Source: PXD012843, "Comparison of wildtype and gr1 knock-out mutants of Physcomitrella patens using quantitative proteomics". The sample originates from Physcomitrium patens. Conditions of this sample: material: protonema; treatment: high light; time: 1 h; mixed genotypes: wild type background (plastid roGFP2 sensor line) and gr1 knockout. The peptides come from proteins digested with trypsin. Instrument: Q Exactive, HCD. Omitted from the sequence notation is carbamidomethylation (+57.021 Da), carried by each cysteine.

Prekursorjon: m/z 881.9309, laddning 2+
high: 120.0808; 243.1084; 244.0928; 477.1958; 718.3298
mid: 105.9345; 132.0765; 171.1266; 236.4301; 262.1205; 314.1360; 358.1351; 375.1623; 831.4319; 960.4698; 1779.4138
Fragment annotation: 243.1084 is y2-H2O, 244.0928 is y2-NH3, 718.3298 is b6, 477.1958 is b4, 960.4698 is b8, 314.1360 is b3, 831.4319 is b7, 375.1623 is y3, 358.1351 is y3-NH3
Assignment: SPEYLQIELDSLNQN
Certainty: 0.90
Formula: C76H119N19O29
Monoisotopic mass: 1761.8421 Da
Error: +2.9 ppm
Cleavages seen: 6 of 14
Neutral mass: 1761.847 Da
Termini: one end was not made by the enzyme
Residues whose order the peaks leave open: S1-E3, L5-Q6, L9-L12, N13-N15